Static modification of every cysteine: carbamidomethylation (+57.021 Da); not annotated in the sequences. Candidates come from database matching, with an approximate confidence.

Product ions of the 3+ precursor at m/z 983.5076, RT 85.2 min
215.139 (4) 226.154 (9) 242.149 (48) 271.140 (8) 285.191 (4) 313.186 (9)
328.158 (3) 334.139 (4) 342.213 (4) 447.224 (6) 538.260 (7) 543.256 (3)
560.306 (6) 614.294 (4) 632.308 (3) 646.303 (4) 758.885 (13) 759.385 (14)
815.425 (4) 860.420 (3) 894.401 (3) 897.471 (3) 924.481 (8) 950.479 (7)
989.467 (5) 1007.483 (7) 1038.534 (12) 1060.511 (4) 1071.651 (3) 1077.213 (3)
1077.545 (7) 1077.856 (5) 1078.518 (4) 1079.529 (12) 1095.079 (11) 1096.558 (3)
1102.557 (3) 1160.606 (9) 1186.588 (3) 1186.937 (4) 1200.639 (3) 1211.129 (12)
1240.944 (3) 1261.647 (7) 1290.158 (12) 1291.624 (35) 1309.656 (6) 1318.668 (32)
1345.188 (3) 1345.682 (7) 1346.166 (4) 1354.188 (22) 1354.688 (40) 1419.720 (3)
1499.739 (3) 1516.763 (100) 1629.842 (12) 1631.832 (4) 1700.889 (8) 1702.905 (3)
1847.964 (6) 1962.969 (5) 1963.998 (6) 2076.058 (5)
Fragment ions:
- 538.260: y4
- 950.479: y8
- 1079.529: y9
- 1291.624: y11
- 646.303: y11²⁺
- 1419.720: y12
- 1516.763: y13
- 758.885: y13²⁺
- 1629.842: y14
- 815.425: y14²⁺
- 1700.889: y15
- 1847.964: y16
- 924.481: y16²⁺
- 1962.969: y17
- 2076.058: y18
- 1038.534: y18²⁺
- 1095.079: y19²⁺
- 1160.606: y20²⁺
- 1211.129: y21²⁺
- 1261.647: y22²⁺
- 1290.158: y23²⁺
- 1318.668: y24²⁺
- 1354.188: y25²⁺
- 242.149: b3
- 313.186: b4
- 1499.739: y13-NH3
- 1309.656: y24-H2O²⁺
- 1345.188: y25-H2O²⁺
- 1345.682: y25-NH3²⁺
- 285.191: a4
- 226.154: int. PK
- 334.139: int. DFA
- 447.224: int. TTMI
- 759.385: y13²⁺ isotope
- 1354.688: y25²⁺ isotope
Likeliest peptide: AAVAGGTTMIIDFAIPKPDEGLLEAYER
Chance of being right: 99%
Mods: none
Monoisotopic mass: 2947.5001 Da
Error: +0.3 ppm
Observed mass: 2947.501 Da
Residues the ladder does not order: A1-V3, P18-D19, G21-E24, A25-R28

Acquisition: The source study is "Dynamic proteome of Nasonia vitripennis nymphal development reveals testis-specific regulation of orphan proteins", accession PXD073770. The analysed material came from Nasonia vitripennis. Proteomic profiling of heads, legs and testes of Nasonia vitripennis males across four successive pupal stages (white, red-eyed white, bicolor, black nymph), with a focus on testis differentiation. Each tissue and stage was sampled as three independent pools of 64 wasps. Protease used: trypsin. Tandem mass spectra were obtained on Q Exactive HF.